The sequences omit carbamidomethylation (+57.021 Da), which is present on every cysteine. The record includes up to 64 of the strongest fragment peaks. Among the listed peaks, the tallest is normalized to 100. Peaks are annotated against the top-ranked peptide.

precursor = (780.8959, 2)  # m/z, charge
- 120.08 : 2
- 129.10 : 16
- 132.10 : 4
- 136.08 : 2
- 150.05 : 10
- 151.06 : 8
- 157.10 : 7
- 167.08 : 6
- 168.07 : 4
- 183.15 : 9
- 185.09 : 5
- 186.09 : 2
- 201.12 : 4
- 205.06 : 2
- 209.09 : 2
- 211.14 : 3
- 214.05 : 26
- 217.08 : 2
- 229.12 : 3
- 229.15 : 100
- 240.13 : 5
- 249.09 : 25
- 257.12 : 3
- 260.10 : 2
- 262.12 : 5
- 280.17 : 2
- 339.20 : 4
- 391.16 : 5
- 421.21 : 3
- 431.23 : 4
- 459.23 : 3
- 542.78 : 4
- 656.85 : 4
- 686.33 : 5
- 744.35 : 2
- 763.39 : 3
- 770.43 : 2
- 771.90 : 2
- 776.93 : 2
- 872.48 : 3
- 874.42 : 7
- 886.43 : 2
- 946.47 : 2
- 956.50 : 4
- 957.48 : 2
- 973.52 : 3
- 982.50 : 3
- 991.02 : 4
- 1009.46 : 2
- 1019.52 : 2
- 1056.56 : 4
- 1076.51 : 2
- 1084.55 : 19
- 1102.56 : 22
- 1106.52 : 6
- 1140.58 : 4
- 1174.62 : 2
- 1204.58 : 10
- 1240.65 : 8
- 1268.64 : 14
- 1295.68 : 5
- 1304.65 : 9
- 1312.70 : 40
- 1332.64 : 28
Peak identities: y1 132.10, y2 229.15, y10 1102.56, y12 1312.70, y12^2+ 656.85, b2 249.09, b4 459.23, b10 1076.51, b11 1204.58, b12 1332.64, y2-H2O 211.14, y3-H2O 339.20, y10-H2O 1084.55, y10-H2O^2+ 542.78, y12-NH3 1295.68, b2-CH4SO 185.09, b11-CH4SO 1140.58, b12-CH4SO 1268.64, a4 431.23, a12 1304.65, int(GQ) 186.09, int(QQ) 257.12, immonium Y 136.08
Putative peptide: TM(ox)PLPRYGSGQQPL, confident
Chemical formula: C68H109N19O21S
Calculated monoisotopic mass: 1559.7766 Da
Precursor mass error: +0.4 ppm
Intensity explained: 62%
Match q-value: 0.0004
Protein match: Protein PRRC2B (PRRC2B, Q5JSZ5)
Location: 2077-2090
Taxon: Homo sapiens
Order not shown by the fragments: T1-M2, P3-L4, P5-G10

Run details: The biological source of the sample is Homo sapiens. Sample conditions: strain: HEK 293T; extract: chymotrypsin digest. The sample was digested using chymotrypsin. Instrument: Q Exactive (fragmentation by HCD).